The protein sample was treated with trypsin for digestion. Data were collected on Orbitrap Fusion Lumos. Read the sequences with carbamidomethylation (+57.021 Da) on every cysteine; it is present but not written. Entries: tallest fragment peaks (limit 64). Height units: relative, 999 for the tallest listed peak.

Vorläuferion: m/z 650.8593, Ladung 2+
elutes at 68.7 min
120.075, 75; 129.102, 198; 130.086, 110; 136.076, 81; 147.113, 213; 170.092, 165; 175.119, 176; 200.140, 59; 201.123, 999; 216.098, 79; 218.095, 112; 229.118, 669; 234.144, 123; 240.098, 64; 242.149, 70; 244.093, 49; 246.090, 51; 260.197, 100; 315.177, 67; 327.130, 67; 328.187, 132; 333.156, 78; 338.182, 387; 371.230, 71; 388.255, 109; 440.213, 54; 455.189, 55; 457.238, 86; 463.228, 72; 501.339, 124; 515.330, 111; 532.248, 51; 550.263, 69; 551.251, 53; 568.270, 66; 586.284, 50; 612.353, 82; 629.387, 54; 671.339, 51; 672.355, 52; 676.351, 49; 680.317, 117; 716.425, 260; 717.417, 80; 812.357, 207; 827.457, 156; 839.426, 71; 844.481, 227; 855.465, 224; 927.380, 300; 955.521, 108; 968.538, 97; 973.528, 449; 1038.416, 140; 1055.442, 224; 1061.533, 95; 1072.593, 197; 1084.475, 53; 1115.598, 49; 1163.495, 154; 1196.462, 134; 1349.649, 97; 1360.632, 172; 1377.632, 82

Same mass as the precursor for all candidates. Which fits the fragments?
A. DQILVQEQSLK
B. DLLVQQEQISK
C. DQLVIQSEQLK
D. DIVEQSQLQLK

D, namely DIVEQSQLQLK.

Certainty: near certain, 99%
Annotated peaks: 129.10 y1-H2O | 130.09 y1-NH3 | 147.11 y1 | 201.12 a2 | 216.10 QS internal | 229.12 b2 | 242.15 QL internal | 260.20 y2 | 328.19 b3 | 371.23 y3-NH3 | 388.26 y3 | 457.24 QSQL internal | 501.34 y4 | 568.27 b5-NH3 | 629.39 y5 | 716.43 y6 | 827.46 y7-NH3 | 844.48 y7 | 955.52 y8-H2O | 973.53 y8 | 1072.59 y9